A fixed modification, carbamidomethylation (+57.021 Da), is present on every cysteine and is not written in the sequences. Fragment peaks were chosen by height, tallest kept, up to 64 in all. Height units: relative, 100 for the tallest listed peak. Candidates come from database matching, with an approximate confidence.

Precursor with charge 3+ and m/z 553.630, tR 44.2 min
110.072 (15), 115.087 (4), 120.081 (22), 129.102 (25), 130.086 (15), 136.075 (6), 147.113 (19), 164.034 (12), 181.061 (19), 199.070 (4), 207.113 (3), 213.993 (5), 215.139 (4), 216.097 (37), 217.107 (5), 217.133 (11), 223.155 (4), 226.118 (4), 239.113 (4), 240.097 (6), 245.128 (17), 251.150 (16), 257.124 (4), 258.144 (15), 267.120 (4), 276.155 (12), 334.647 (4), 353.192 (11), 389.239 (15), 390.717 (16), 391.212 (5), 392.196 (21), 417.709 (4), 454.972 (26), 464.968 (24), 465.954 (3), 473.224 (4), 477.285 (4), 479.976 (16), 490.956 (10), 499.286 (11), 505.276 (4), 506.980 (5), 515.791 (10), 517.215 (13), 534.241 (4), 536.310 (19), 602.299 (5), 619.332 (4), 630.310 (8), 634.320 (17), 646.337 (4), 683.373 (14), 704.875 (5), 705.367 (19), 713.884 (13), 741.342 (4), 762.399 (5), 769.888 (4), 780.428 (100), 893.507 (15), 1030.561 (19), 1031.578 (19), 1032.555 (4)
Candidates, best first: {"SQQQRHLPFFLEK isolated at M+1": "fairly confident, 90%"}
Mods: none
Theoretical neutral mass: 1656.8736 Da
Source protein: RUN and FYVE domain-containing protein 4 (RUFY4, Q6ZNE9)
Location: 239-251
Organism: Homo sapiens
Measured neutral mass: 1657.868 Da (M+1 peak)
Residues whose order the peaks leave open: S1-Q2, Q3-R5
Explained peaks: 780.43 -> y6; 216.10 -> b2; 129.10 -> y1-H2O; 120.08 -> immonium F; 392.20 -> internal PFF; 147.11 -> y1; 536.31 -> y4; 1030.56 -> y8; 245.13 -> internal PF; 634.32 -> internal PFFLE; 390.72 -> y6^2; 251.15 -> internal HL; 130.09 -> y1-NH3; 258.14 -> y2-H2O; 893.51 -> y7; 389.24 -> y3; 110.07 -> immonium H; 683.37 -> y5; 276.16 -> y2; 217.13 -> internal PF-CO; 515.79 -> y8^2; 199.07 -> b2-NH3; 223.16 -> internal HL-CO; 257.12 -> internal QQ

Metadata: Taxonomy: Homo sapiens. Proteolysis was carried out with trypsin. Fragmentation type: HCD.